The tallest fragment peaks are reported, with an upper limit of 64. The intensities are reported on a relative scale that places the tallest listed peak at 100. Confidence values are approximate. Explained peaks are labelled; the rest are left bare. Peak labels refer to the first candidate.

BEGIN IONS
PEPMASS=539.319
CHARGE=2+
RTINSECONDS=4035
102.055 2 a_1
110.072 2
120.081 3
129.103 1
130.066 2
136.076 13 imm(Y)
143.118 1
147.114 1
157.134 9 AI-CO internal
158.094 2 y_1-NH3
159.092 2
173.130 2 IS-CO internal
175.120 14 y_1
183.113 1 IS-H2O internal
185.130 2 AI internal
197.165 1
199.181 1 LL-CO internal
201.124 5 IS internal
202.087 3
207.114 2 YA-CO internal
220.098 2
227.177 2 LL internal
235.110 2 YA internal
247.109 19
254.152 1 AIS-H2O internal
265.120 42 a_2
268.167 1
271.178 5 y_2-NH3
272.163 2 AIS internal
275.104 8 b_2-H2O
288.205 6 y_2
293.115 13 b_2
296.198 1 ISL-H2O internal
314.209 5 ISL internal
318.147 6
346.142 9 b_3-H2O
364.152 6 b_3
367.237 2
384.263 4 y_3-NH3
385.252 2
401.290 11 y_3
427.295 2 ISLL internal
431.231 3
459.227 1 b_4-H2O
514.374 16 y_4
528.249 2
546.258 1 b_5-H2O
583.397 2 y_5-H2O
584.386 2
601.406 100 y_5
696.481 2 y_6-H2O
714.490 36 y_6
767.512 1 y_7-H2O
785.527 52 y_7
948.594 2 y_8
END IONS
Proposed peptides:
#1 EYAISLLLR [99%]
Mods: none | Chemical formula: C50H84N12O14 | Theoretical neutral mass: 1076.6230 Da | Matched intensity: 87% | Cleavages seen: 8 of 8 | Organism: Zalophus californianus | Observed mass: 1076.623 Da | Stretches of unproven order: none

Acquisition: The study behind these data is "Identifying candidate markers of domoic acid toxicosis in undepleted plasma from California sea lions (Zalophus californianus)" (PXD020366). The sample was obtained from Zalophus californianus. Experimental condition: material: plasma, undepleted. For digestion, trypsin was used. Instrument = Orbitrap Fusion Lumos.